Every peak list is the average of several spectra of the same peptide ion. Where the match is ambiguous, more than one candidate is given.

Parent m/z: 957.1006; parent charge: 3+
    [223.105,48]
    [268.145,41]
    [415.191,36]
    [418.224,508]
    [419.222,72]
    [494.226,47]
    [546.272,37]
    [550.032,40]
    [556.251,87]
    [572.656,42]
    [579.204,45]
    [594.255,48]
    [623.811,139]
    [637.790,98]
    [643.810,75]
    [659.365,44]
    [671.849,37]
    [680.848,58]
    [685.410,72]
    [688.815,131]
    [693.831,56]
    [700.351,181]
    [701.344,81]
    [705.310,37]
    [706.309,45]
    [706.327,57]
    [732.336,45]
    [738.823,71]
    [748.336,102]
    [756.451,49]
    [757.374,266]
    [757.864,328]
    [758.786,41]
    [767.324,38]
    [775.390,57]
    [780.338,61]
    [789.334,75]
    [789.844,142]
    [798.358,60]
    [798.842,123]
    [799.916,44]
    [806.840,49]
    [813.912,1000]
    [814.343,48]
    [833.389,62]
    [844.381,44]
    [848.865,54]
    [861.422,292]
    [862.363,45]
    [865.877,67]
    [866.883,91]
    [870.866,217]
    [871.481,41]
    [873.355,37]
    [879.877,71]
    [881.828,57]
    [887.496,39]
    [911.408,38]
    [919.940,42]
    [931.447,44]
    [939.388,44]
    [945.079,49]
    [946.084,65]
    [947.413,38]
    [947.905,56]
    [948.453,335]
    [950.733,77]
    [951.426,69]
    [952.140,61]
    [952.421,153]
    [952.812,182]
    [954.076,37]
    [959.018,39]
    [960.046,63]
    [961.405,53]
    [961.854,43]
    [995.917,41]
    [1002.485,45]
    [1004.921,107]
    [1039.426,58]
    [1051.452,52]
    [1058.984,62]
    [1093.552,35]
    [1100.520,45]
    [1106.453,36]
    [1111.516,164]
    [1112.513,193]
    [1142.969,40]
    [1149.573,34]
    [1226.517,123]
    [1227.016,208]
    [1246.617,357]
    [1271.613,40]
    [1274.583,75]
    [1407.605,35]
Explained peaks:
  418.22 y4
  546.27 y5 +Q
  659.37 y6 +L
  861.42 y8 +SD
  948.45 y9 +S
  1111.52 y10 +Y
  556.25 y10(2+)
  1274.58 y11 +Y
  637.79 y11(2+)
  594.26 b5
  814.34 b7 +GY
  1407.61 b12
  798.36 b14(2+) +ST
  879.88 b15(2+) +Y
  961.41 b16(2+) +Y
  1004.92 b17(2+) +S
  1226.52 b21(2+)
  757.37 y7-NH3
  844.38 y8-NH3
  738.82 b13-H2O(2+)
  789.33 b14-H2O(2+)
  870.87 b15-H2O(2+)
  995.92 b17-H2O(2+)
  1039.43 b18-H2O(2+)
  419.22 y4+i
  789.84 b14-H2O(2+)+i
  1112.51 y10+i
  1227.02 b21(2+)+i
Proposed peptides: {"MSLDFGYHVLDESTYYSSDLQPSSK": "90%"}
Calculated monoisotopic mass: 2868.2800 Da | Intensity explained: 39% | Residues the ladder does not order: M1-F5, G6-Y7, H8-E12, S13-T14, S18-D19, P22-K25

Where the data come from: Biological source: Zea mays. Fragmentation by CID.